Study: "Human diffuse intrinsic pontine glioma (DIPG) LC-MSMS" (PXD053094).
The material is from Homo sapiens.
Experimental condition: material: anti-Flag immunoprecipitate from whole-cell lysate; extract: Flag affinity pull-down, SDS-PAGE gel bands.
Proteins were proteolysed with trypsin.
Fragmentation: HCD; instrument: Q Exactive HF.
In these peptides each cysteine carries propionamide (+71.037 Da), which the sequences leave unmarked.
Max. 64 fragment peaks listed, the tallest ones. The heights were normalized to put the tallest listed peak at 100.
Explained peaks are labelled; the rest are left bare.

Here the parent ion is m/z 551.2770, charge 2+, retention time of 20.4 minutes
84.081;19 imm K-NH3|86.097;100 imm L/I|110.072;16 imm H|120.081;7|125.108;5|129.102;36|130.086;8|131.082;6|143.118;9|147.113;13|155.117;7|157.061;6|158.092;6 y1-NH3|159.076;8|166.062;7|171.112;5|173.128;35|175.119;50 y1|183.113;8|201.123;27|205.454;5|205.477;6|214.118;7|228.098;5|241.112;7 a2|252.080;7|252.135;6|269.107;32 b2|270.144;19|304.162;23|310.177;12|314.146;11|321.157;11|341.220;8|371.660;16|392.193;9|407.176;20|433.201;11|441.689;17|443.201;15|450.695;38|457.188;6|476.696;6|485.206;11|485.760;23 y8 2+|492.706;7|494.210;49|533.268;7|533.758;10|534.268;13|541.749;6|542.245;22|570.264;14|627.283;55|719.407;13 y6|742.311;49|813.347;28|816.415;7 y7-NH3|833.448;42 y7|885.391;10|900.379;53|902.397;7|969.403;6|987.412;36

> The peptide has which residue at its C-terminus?
R = arginine.

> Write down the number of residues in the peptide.
Its length is 9 residues.

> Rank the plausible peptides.
  MHNSEISKR: firm

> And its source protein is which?
Transcription factor SOX-14 (SOX14, O95416), residues 33 to 41 (not unique: other genes encoding it, 5).

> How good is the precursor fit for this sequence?
A theoretical m/z of 551.2771 puts the error at -0.2 ppm.